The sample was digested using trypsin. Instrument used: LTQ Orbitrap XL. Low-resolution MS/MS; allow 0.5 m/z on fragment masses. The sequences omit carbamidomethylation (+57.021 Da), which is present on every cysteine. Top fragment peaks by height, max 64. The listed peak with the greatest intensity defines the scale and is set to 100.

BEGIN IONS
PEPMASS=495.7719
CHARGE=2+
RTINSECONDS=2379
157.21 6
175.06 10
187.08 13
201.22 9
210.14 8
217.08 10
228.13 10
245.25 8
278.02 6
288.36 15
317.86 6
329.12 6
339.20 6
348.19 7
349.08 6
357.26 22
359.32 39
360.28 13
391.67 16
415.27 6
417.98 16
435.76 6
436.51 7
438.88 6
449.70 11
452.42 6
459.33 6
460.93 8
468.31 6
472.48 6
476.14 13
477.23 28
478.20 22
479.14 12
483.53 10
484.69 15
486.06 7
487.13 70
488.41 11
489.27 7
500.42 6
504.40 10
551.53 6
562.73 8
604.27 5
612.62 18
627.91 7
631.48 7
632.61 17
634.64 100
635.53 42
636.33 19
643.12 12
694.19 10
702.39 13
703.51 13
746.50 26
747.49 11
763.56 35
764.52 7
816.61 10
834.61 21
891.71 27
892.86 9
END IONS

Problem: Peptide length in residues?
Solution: 9 amino acid residues.

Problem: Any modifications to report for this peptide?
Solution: No modification to report.

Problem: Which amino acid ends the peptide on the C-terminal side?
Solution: Arginine [R].

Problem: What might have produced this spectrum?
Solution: VGAEFQALR
Match confidence: high, 99%

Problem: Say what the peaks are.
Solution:
m/z 175.06: y(1)
m/z 210.14: b(3)-H2O
m/z 228.13: b(3)
m/z 288.36: y(2)
m/z 317.86: y(5)^2
m/z 339.20: b(4)-H2O
m/z 357.26: b(4)
m/z 359.32: y(3)
m/z 360.28: y(3) 13C
m/z 417.98: y(7)^2
m/z 487.13: p-H2O^2
m/z 504.40: b(5)
m/z 632.61: b(6)
m/z 634.64: y(5)
m/z 635.53: y(5) 13C
m/z 703.51: b(7)
m/z 746.50: y(6)-NH3
m/z 747.49: y(6)-NH3 13C
m/z 763.56: y(6)
m/z 764.52: y(6) 13C
m/z 816.61: b(8)
m/z 834.61: y(7)
m/z 891.71: y(8)
m/z 892.86: y(8) 13C